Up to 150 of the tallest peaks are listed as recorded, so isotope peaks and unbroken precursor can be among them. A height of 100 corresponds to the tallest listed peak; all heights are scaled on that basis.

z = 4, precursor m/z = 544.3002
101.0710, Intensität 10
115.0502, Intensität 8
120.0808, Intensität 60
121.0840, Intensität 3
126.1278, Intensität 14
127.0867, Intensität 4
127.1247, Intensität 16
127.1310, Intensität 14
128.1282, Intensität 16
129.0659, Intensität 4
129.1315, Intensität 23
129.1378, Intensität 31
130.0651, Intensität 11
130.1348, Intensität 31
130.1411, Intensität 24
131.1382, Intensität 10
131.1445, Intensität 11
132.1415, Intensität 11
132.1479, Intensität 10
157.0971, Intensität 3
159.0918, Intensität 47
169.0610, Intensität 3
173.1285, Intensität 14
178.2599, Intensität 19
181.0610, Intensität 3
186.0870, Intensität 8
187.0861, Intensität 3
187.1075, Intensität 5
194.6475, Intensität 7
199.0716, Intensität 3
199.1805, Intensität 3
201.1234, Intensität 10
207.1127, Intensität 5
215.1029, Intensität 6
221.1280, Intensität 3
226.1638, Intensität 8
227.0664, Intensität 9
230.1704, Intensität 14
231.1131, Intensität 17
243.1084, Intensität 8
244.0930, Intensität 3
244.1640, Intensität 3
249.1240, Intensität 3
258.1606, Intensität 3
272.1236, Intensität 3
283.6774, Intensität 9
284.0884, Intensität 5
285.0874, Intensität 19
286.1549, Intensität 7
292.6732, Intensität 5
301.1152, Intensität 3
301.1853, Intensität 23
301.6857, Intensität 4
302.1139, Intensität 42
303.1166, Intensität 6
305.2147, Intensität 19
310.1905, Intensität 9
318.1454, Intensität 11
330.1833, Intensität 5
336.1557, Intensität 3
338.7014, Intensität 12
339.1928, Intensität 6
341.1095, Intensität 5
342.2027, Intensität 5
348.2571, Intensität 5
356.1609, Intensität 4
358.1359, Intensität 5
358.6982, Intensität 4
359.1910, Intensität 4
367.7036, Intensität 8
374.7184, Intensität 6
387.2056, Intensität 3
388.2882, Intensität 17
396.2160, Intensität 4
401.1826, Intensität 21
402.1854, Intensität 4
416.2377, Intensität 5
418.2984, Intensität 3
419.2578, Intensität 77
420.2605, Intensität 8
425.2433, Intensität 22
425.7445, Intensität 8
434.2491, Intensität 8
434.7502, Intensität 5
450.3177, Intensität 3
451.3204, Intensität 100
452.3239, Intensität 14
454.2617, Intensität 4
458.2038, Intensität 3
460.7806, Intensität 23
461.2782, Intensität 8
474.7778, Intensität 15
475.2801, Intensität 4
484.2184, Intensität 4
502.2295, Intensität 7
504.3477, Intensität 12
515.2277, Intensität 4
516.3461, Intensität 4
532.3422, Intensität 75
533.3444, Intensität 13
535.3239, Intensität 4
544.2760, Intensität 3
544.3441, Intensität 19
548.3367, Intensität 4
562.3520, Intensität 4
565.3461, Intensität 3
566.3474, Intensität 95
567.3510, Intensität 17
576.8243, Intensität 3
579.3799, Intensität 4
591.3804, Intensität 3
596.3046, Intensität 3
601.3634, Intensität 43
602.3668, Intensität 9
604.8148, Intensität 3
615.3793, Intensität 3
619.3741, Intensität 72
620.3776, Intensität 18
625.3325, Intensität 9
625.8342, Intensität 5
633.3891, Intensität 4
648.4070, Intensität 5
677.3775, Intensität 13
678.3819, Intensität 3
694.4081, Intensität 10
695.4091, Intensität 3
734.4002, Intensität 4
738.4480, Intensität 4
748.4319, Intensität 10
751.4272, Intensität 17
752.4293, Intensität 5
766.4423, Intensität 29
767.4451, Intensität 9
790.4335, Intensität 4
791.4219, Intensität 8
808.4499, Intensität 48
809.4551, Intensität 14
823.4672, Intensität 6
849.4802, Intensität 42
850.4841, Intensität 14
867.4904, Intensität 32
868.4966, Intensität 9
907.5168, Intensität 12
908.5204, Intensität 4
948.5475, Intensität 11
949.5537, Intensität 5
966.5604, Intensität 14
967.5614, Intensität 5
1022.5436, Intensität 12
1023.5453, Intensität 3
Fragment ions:
451.3204 y(1)
226.1638 y(1) 2+
566.3474 y(2)
283.6774 y(2) 2+
694.4081 y(3)
751.4272 y(4)
808.4499 y(5)
907.5168 y(6)
454.2617 y(6) 2+
1022.5436 y(7)
604.8148 y(8) 2+
419.2578 b(1)
532.3422 b(2)
619.3741 b(3)
766.4423 b(4)
867.4904 b(5)
966.5604 b(6)
548.3367 y(2)-H2O
677.3775 y(3)-NH3
338.7014 y(3)-H2O 2+
339.1928 y(3)-NH3 2+
734.4002 y(4)-NH3
367.7036 y(4)-NH3 2+
790.4335 y(5)-H2O
791.4219 y(5)-NH3
396.2160 y(5)-NH3 2+
596.3046 y(8)-NH3 2+
601.3634 b(3)-H2O
748.4319 b(4)-H2O
849.4802 b(5)-H2O
948.5475 b(6)-H2O
504.3477 a(2)
591.3804 a(3)
738.4480 a(4)
115.0502 int GG
157.0971 int VG
173.1285 int IS-CO
186.0870 int GQ
187.1075 int DV-CO
201.1234 int IS
215.1029 int DV
221.1280 int FT-CO
231.1131 int FT-H2O
243.1084 int GGQ
244.0930 int QD
249.1240 int FT
258.1606 int VW-CO
272.1236 int DVG
286.1549 int VW
301.1152 int GQD
302.1139 int WD
318.1454 int SFT-H2O
336.1557 int SFT
358.1359 int GGQD
387.2056 int TVW
401.1826 int VWD
458.2038 int WDVG
502.2295 int TVWD
101.0710 immonium Q
120.0808 immonium F
159.0918 immonium W
305.2147 intact tag
126.1278 reporter ion
127.1247 reporter ion
127.1310 reporter ion
128.1282 reporter ion
129.1315 reporter ion
129.1378 reporter ion
130.1348 reporter ion
130.1411 reporter ion
131.1382 reporter ion
131.1445 reporter ion
132.1415 reporter ion
132.1479 reporter ion
121.0840 immonium F iso1
303.1166 int WD iso1
402.1854 int VWD iso1
420.2605 b(1) iso1
452.3239 y(1) iso1
533.3444 b(2) iso1
567.3510 y(2) iso1
602.3668 b(3)-H2O iso1
620.3776 b(3) iso1
678.3819 y(3)-NH3 iso1
695.4091 y(3) iso1
752.4293 y(4) iso1
767.4451 b(4) iso1
809.4551 y(5) iso1
850.4841 b(5)-H2O iso1
868.4966 b(5) iso1
908.5204 y(6) iso1
949.5537 b(6)-H2O iso1
967.5614 b(6) iso1
1023.5453 y(7) iso1
Interpretation: [TMTpro]-NISFTVWDVGGQDK[TMTpro], 0.99
Mass error: +2.4 ppm
Matched intensity: 79%
Bond coverage: 13 of 13
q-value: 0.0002

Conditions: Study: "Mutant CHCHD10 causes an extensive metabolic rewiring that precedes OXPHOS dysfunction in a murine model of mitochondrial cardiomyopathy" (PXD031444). Sample origin: Mus musculus. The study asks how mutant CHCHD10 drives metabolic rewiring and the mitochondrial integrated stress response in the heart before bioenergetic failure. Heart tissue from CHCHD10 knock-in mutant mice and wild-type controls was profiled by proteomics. Sample conditions: material: heart. Peptides were produced with trypsin as the protease. Fragmentation: HCD; instrument: Orbitrap Fusion Lumos.